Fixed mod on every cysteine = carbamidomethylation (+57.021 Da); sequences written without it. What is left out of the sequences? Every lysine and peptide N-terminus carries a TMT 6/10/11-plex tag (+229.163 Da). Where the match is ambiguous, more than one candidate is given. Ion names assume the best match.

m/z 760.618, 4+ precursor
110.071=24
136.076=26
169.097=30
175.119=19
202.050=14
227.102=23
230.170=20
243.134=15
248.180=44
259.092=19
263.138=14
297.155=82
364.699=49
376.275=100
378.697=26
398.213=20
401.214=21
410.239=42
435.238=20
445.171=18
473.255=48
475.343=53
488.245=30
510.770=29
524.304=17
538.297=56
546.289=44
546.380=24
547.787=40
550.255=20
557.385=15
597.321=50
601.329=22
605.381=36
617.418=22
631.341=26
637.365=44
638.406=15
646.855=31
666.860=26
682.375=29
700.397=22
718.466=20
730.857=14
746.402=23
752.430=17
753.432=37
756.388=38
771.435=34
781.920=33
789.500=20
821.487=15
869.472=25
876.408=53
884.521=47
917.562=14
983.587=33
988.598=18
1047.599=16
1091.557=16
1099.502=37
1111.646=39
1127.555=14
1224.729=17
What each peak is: y1+ +R = 175.119, y8+ = 1099.502, y8++ = 550.255, b2+ +EN = 473.255, b4+ +PW = 756.388, b5+ +L = 869.472, b7+ +EE = 1127.555, immonium H = 110.071, tag ion = 230.170
Top hit: ENPWLEEVELQDSAAPFHDWNQR
How sure: 90%
Mods: only the fixed ones
Formula: C133[13C]4H196N35[15N]O43
Calculated mass: 3038.4362 Da
Explained intensity: 13%
Protein match: DUF3536 domain-containing protein (DQK91_14060, A0A6P1ZH06)
Protein's organism: Oceanidesulfovibrio marinus
Measured neutral mass: 3038.443 Da
Further peaks fit a co-eluting peptide: EEVAHIGEVVAQAITQK, charge 3, m/z 760.77; its peaks: y1+ = 376.275, y3+ = 605.381, y4+ = 718.466, y5+ = 789.500, y6+ = 917.562, y7+ = 988.598

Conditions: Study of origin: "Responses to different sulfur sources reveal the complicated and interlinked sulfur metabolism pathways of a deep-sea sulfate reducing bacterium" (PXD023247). Derived from Oceanidesulfovibrio marinus. Experimental condition: run type: fraction series; strain: CS1; material: cells. The enzyme used for digestion was trypsin. The spectra come from Q Exactive Plus, and fragmentation was by HCD.